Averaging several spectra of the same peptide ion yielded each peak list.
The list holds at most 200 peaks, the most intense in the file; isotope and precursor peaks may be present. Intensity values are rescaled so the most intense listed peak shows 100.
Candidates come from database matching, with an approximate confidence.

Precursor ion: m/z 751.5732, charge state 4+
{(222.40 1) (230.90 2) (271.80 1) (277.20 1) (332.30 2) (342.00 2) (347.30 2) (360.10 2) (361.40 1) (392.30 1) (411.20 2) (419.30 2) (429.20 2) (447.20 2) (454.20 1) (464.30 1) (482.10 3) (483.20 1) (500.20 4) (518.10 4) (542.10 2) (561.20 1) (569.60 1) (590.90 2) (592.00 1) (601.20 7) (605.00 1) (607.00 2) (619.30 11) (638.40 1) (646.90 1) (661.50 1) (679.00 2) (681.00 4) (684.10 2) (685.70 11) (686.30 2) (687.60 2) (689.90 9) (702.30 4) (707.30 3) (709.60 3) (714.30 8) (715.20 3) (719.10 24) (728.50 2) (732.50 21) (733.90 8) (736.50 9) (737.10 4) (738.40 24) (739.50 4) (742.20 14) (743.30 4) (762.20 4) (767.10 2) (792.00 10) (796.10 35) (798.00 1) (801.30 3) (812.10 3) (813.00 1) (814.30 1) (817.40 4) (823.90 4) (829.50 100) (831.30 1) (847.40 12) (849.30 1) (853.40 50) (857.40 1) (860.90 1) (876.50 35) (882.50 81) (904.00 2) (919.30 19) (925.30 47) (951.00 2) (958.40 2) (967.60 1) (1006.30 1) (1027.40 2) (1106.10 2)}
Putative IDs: {"DDESATTETPVKEEPTGEETEADHEEK": 0.99}
Modifications: none; Elemental formula: C121H187N31O58; Bonds covered: 10 of 26; Taxon: Schizosaccharomyces pombe; Order not fixed by the main ion series: P10-E14, P15-D23, H24-K27
Annotated peaks:
b3: 360.10
b4: 447.20
b5-H2O: 500.20
b5: 518.10
y4: 542.10
b6-H2O: 601.20
b6: 619.30
y18 3+: 685.70
y19 3+: 719.10
y13 2+: 736.50
y20 3+: 762.20
y14-H2O 2+: 792.00
y21 3+: 796.10
y22 3+: 829.50
y23-H2O 3+ or y23-NH3 3+: 847.40
y23 3+: 853.40
y24 3+: 882.50
y25-H2O 3+: 919.30
y25 3+: 925.30

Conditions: Derived from Schizosaccharomyces pombe. Which fragmentation method? CID. Fragment tolerance: 0.5 m/z.